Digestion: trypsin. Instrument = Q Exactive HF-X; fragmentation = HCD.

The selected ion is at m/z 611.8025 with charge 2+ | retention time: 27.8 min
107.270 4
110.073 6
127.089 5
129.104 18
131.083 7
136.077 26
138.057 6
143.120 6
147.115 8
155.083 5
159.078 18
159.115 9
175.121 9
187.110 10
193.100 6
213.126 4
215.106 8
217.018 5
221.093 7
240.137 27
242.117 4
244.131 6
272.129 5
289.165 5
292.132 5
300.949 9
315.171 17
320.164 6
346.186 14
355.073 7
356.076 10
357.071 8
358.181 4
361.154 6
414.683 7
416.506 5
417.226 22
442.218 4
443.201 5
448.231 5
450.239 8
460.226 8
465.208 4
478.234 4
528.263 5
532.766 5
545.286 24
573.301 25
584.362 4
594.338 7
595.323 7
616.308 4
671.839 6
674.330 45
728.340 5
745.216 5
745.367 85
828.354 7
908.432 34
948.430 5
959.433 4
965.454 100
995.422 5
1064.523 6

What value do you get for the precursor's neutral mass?
1221.590 Da [(m/z − 1.00728) × 2].

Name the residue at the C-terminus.
R, arginine.

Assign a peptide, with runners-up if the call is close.
ASVGYAEQAGNR - high, 99%

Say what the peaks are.
m/z 965.454: y9
m/z 745.367: y7
m/z 674.330: y6
m/z 908.432: y8
m/z 240.137: b3-H2O
m/z 136.077: imm Y
m/z 545.286: y5
m/z 417.226: y4
m/z 159.078: b2
m/z 315.171: b4
m/z 346.186: y3
m/z 187.110: SV internal
m/z 175.121: y1
m/z 159.115: SV-CO internal
m/z 460.226: b5-H2O
m/z 450.239: a5
m/z 131.083: a2
m/z 221.093: GY internal
m/z 193.100: GY-CO internal
m/z 1064.523: y10
m/z 244.131: SVG internal
m/z 320.164: VGY internal
m/z 292.132: GYA internal
m/z 948.430: y9-NH3
m/z 532.766: y10(2+)
m/z 728.340: y7-NH3
m/z 528.263: y5-NH3
m/z 289.165: y2
m/z 478.234: b5

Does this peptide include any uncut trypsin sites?
There are none.